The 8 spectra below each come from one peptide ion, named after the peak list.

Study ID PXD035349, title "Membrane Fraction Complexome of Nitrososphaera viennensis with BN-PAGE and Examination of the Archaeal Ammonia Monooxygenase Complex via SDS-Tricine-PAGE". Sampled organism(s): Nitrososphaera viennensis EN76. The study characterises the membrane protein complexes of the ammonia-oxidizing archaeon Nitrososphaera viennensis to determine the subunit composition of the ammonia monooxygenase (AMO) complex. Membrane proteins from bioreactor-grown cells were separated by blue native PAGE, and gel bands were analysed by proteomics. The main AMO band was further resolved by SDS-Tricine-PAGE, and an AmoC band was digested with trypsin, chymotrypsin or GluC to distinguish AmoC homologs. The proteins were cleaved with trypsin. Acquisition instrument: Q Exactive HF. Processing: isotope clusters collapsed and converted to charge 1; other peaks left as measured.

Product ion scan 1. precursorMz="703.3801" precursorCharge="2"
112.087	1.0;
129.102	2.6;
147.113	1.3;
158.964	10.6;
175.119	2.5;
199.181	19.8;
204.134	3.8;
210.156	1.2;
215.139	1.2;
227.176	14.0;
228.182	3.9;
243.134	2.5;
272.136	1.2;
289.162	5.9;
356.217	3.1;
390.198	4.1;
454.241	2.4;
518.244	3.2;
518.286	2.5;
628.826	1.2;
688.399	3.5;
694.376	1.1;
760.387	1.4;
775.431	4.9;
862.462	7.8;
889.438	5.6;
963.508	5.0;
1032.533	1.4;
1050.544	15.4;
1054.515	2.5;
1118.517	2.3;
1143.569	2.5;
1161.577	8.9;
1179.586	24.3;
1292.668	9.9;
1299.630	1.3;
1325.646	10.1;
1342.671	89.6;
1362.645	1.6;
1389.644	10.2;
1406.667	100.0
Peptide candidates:
  ILESTSSGLKGEGK	confident
Explained peaks: 147.113 is y1 | 204.134 is y2 | 390.198 is y4 | 688.399 is y7 | 775.431 is y8 | 862.462 is y9 | 963.508 is y10 | 1050.544 is y11 | 1179.586 is y12 | 1292.668 is y13 | 227.176 is b2 | 356.217 is b3 | 129.102 is y1-H2O | 1032.533 is y11-H2O | 1161.577 is y12-H2O | 199.181 is a2 | 694.376 is p-H2O^2

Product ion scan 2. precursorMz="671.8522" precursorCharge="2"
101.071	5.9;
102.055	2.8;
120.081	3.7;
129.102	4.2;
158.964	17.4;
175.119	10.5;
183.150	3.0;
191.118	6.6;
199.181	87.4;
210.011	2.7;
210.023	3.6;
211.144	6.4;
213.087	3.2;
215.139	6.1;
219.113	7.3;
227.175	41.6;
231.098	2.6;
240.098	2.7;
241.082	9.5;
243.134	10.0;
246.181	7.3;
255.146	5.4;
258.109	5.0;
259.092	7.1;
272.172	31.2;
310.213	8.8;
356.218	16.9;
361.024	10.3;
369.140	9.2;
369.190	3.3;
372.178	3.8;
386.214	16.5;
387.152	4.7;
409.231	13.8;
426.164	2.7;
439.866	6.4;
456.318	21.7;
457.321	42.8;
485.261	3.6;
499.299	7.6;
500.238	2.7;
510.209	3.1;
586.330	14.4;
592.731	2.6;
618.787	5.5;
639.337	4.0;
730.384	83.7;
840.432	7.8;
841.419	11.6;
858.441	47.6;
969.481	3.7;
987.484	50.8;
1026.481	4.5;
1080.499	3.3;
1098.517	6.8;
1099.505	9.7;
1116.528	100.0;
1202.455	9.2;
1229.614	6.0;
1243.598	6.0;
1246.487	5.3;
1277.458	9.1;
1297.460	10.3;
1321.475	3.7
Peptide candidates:
  IIEEQGSSLNPR	confident
Explained peaks: 175.119 is y1 | 272.172 is y2 | 386.214 is y3 | 499.299 is y4 | 586.330 is y5 | 730.384 is y7 | 858.441 is y8 | 987.484 is y9 | 1116.528 is y10 | 1229.614 is y11 | 227.175 is b2 | 356.218 is b3 | 485.261 is b4 | 255.146 is y2-NH3 | 369.190 is y3-NH3 | 840.432 is y8-H2O | 841.419 is y8-NH3 | 969.481 is y9-H2O | 1098.517 is y10-H2O | 1099.505 is y10-NH3 | 199.181 is a2 | 215.139 is int IE-CO | 231.098 is int EE-CO | 240.098 is int EQ-H2O | 241.082 is int EE-H2O | 243.134 is int IE | 258.109 is int EQ | 259.092 is int EE | 369.140 is int EEQ-H2O | 372.178 is int IEE | 387.152 is int EEQ | 500.238 is int IEEQ | 101.071 is imm. Q | 102.055 is imm. E

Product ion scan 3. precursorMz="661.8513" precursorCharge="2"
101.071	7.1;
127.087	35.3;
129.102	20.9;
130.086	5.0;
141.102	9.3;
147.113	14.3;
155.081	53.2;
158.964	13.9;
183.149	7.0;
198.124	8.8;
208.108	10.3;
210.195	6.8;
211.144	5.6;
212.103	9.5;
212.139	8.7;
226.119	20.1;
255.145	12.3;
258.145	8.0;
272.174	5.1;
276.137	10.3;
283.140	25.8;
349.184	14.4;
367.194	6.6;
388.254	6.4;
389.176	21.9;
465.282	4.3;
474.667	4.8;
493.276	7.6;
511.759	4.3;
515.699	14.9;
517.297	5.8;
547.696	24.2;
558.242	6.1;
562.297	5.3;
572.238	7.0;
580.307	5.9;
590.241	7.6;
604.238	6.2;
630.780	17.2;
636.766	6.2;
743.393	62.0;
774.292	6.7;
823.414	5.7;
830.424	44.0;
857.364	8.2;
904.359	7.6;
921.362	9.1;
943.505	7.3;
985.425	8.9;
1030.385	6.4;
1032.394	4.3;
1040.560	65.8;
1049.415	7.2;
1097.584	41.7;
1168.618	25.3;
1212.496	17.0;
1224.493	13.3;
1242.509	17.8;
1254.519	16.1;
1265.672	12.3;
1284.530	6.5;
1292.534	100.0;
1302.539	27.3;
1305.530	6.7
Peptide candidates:
  GPAGPLSPEELQK	confident
Explained peaks: 147.113 is y1 | 388.254 is y3 | 517.297 is y4 | 743.393 is y6 | 830.424 is y7 | 943.505 is y8 | 1040.560 is y9 | 1097.584 is y10 | 1168.618 is y11 | 1265.672 is y12 | 155.081 is b2 | 226.119 is b3 | 283.140 is b4 | 493.276 is b6 | 580.307 is b7 | 129.102 is y1-H2O | 130.086 is y1-NH3 | 258.145 is y2-NH3 | 208.108 is b3-H2O | 562.297 is b7-H2O | 127.087 is a2 | 198.124 is a3 | 255.145 is a4 | 465.282 is a6 | 183.149 is int PL-CO | 211.144 is int PL | 101.071 is imm. Q

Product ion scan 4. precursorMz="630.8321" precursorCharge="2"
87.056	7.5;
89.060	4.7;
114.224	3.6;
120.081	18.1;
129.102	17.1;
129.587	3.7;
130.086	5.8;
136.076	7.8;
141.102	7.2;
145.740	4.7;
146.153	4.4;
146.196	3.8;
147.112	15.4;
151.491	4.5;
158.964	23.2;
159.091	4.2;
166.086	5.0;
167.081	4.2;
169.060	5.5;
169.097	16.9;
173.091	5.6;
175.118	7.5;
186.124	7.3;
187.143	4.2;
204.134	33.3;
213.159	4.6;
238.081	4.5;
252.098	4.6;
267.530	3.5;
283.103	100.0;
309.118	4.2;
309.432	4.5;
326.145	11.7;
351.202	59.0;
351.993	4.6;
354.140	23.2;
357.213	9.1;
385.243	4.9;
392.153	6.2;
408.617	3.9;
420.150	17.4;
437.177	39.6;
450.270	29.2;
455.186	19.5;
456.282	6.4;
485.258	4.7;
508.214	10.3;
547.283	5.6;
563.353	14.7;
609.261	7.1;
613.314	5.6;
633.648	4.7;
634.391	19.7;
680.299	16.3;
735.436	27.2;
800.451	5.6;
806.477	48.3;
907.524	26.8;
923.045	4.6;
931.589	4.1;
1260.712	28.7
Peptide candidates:
  [Gln->pyro-Glu]-QGNATATAIVFGK	confident
Explained peaks: 147.112 is y1 | 204.134 is y2 | 351.202 is y3 | 450.270 is y4 | 563.353 is y5 | 634.391 is y6 | 735.436 is y7 | 806.477 is y8 | 907.524 is y9 | 169.060 is b2 | 283.103 is b3 | 354.140 is b4 | 455.186 is b5 | 129.102 is y1-H2O | 130.086 is y1-NH3 | 186.124 is y2-H2O | 437.177 is b5-H2O | 508.214 is b6-H2O | 609.261 is b7-H2O | 680.299 is b8-H2O | 326.145 is a4 | 173.091 is int AT | 213.159 is int IV | 357.213 is int ATAI | 385.243 is int TAIV | 87.056 is imm. N | 120.081 is imm. F

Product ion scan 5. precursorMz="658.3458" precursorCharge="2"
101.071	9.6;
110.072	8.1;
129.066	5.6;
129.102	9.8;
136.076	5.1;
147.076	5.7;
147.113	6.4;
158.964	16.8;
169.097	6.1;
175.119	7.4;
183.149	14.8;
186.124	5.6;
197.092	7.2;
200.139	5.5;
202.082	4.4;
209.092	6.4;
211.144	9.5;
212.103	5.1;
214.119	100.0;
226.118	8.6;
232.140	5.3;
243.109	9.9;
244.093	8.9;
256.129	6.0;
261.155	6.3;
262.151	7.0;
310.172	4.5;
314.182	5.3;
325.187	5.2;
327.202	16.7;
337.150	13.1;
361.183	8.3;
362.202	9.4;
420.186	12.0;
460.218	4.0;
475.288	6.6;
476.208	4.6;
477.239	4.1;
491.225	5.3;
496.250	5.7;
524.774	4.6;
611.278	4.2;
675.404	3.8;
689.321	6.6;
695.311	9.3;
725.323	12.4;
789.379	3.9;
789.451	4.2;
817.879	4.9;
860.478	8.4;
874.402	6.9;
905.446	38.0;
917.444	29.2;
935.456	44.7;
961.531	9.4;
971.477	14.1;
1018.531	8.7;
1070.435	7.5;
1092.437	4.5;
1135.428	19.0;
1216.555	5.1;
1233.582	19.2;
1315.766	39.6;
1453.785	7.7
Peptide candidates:
  EPQTANSILTNK	probable
Explained peaks: 147.113 is y1 | 261.155 is y2 | 362.202 is y3 | 475.288 is y4 | 675.404 is y6 | 789.451 is y7 | 860.478 is y8 | 961.531 is y9 | 129.102 is y1-H2O | 209.092 is b2-H2O | 337.150 is b3-H2O | 101.071 is imm. Q

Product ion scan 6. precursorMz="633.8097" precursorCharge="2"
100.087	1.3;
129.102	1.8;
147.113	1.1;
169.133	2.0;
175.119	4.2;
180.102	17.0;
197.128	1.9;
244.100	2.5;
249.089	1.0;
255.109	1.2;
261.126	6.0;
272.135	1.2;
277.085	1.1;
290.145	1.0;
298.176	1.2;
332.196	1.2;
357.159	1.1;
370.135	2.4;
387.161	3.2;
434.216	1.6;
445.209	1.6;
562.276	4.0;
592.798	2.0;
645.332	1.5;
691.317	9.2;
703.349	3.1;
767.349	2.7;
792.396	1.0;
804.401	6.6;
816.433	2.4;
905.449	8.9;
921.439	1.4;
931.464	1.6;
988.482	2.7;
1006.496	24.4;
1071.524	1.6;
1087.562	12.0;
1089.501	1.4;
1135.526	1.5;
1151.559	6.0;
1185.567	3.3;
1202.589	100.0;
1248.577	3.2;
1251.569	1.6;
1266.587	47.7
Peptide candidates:
  LM[Oxidation]TTIEQQMR	confident
Explained peaks: 175.119 is y1 | 434.216 is y3 | 562.276 is y4 | 691.317 is y5 | 804.401 is y6 | 905.449 is y7 | 1006.496 is y8 | 261.126 is b2 | 988.482 is y8-H2O | 1135.526 is y9-H2O | 197.128 is b2-CH4SO | 298.176 is b3-CH4SO | 445.209 is b4-H2O

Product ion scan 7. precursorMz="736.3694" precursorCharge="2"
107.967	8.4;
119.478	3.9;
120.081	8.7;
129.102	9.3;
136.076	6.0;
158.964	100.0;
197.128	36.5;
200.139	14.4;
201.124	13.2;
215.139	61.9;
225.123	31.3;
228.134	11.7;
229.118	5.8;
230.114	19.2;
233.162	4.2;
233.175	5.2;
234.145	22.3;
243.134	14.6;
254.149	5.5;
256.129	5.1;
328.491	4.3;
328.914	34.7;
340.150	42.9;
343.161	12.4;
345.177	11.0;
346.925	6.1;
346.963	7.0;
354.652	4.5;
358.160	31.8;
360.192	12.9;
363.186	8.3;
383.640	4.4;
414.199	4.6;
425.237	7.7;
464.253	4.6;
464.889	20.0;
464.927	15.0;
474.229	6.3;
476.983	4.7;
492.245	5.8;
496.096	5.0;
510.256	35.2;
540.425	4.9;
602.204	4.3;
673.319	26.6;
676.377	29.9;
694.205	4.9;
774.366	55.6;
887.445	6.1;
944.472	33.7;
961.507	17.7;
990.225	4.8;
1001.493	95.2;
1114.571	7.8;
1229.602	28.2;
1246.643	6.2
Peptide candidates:
  ELDLGGITYFESK	confident
Explained peaks: 234.145 is y2 | 363.186 is y3 | 510.256 is y4 | 673.319 is y5 | 774.366 is y6 | 887.445 is y7 | 944.472 is y8 | 1001.493 is y9 | 1114.571 is y10 | 1229.602 is y11 | 243.134 is b2 | 358.160 is b3 | 129.102 is y1-H2O | 345.177 is y3-H2O | 492.245 is y4-H2O | 225.123 is b2-H2O | 340.150 is b3-H2O | 215.139 is a2 | 201.124 is int LD-CO | 228.134 is int LGG | 229.118 is int LD | 343.161 is int DLGG | 120.081 is imm. F | 136.076 is imm. Y

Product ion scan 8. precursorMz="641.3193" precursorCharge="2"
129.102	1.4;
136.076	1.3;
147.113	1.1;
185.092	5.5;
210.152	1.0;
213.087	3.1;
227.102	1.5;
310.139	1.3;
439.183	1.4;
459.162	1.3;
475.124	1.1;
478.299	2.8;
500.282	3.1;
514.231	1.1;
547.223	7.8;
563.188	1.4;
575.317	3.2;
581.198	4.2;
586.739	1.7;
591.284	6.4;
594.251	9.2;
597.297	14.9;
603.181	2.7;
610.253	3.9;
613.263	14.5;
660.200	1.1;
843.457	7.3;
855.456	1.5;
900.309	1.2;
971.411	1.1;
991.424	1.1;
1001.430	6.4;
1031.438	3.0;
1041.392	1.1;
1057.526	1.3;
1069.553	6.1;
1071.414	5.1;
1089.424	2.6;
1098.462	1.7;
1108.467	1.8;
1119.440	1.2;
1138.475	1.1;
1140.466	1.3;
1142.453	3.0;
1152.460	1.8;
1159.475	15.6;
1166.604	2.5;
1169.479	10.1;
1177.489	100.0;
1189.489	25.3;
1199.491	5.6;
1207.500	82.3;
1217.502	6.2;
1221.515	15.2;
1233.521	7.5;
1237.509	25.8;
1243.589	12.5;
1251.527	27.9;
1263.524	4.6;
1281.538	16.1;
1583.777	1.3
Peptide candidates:
  DPPEPATVAEQK	probable
Explained peaks: 147.113 is y1 | 843.457 is y8 | 1069.553 is y10 | 1166.604 is y11 | 213.087 is b2 | 310.139 is b3 | 439.183 is b4 | 129.102 is y1-H2O | 185.092 is a2